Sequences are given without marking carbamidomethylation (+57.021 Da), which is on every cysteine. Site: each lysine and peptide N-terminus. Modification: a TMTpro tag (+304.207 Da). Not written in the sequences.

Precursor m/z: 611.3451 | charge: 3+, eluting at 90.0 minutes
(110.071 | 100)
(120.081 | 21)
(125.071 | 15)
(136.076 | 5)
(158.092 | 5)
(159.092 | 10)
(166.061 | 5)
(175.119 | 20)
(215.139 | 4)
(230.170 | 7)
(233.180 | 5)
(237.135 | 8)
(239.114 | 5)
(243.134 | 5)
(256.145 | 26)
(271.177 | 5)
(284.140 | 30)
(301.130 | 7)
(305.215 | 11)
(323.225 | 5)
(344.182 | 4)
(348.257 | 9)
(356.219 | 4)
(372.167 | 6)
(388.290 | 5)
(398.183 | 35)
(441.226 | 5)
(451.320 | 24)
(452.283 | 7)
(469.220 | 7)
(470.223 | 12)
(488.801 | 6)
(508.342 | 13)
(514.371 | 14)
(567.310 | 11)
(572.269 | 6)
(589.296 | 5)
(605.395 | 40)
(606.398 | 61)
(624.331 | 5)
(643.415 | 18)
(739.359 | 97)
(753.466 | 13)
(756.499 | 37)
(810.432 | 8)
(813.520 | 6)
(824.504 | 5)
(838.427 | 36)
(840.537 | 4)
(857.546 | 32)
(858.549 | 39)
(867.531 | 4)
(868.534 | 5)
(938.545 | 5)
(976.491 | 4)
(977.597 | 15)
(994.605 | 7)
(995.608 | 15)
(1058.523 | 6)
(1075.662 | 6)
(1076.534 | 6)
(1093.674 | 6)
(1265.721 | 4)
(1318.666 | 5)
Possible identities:
1. FDGDVHTLELLLR (high)
Mods: only the fixed ones
Molecular formula: C77[13C]7H135N19[15N]2O24
Monoisotopic mass: 1831.0164 Da
Cleavages seen: 10 of 12
Taxon: Rattus norvegicus
Observed mass: 1831.013 Da
Stretches of unproven order: none
Interpreted peaks: 110.071 = immonium H, 120.081 = immonium F, 158.092 = y1-NH3, 175.119 = y1, 215.139 = int. TL, 237.135 = int. VH, 239.114 = int. HT, 243.134 = int. LE, 271.177 = y2-NH3, 305.215 = tag ion, 344.182 = int. TLE, 356.219 = int. LEL, 452.283 = b1, 488.801 = y8-H2O 2+, 514.371 = y4, 567.310 = b2, 624.331 = b3, 643.415 = y5, 739.359 = b4, 756.499 = y6, 810.432 = a5, 838.427 = b5, 857.546 = y7, 994.605 = y8, 1058.523 = b7-H2O, 1075.662 = y9-H2O, 1076.534 = b7, 1093.674 = y9, 1265.721 = y11, 1318.666 = b9

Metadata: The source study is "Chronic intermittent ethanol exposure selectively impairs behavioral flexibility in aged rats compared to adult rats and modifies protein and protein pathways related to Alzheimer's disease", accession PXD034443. Origin (species): Rattus norvegicus. Experimental condition: material: hippocampus; time: aged (70 weeks old at start); tmt mix: ethanol gavage and water gavage rats; fraction: 3. Protease used: trypsin. The instrument in this experiment was Q Exactive HF.